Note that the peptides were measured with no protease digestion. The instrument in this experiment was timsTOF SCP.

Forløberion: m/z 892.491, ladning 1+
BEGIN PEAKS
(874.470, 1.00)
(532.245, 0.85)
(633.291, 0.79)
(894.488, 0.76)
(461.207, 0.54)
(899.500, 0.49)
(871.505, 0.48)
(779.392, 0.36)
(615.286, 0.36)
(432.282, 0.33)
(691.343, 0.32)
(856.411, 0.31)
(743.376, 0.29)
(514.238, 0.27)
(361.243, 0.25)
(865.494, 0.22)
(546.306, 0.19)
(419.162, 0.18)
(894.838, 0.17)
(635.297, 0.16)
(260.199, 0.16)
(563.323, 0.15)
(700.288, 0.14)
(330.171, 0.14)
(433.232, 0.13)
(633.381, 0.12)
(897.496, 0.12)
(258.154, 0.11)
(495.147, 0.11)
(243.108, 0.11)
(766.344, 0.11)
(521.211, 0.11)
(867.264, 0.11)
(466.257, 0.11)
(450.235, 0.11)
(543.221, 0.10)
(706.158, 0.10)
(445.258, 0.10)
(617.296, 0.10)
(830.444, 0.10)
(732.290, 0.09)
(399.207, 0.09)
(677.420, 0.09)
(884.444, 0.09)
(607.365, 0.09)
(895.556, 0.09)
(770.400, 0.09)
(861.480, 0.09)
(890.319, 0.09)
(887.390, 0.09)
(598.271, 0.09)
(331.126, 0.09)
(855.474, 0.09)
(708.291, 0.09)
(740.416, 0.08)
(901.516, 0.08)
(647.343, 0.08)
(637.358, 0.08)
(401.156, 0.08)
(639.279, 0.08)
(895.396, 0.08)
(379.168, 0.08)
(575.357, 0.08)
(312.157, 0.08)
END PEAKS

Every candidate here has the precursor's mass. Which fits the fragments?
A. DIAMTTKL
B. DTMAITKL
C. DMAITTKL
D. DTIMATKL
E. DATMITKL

The answer is D.

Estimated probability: 0.99
Fragment ions: {"260.199": "y(2)", "361.243": "y(3)", "432.282": "y(4)", "563.323": "y(5)", "461.207": "b(4)", "532.245": "b(5)", "633.291": "b(6)", "514.238": "b(5)-18", "615.286": "b(6)-18", "743.376": "b(7)-18", "874.470": "parent-18"}